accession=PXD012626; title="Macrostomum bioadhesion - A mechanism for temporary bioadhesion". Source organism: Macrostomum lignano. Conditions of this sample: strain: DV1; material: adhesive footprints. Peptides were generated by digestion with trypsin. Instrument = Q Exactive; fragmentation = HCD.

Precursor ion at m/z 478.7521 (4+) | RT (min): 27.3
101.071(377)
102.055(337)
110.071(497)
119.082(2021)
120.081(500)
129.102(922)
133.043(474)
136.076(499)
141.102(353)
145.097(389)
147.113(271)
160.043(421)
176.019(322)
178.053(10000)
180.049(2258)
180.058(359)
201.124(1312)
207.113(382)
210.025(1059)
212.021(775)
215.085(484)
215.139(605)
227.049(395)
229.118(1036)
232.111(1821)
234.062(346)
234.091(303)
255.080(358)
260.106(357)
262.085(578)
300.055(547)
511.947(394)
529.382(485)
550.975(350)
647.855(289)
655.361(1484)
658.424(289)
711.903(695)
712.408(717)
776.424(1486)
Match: TC[Carbamidomethyl]VELPRTC[Carbamidomethyl]HELRLK (0.99)
Calculated monoisotopic mass: 1910.9819 Da | Mass error: -1.3 ppm | Bond coverage: 7 of 14 | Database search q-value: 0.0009 | Order taken from the database: T1-C2, P6-H10, L12-L14
Peak identities: y12++ = 776.424; y10++ = 655.361; y1-H2O+ = 129.102; y11++ isotope = 712.408; y11++ = 711.903; b2+ = 262.085; imm. H = 110.071; y4+ = 529.382; imm. C(cam) = 133.043; y13+++ = 550.975; imm. E = 102.055; a2+ = 234.091; y5+ = 658.424; y1+ = 147.113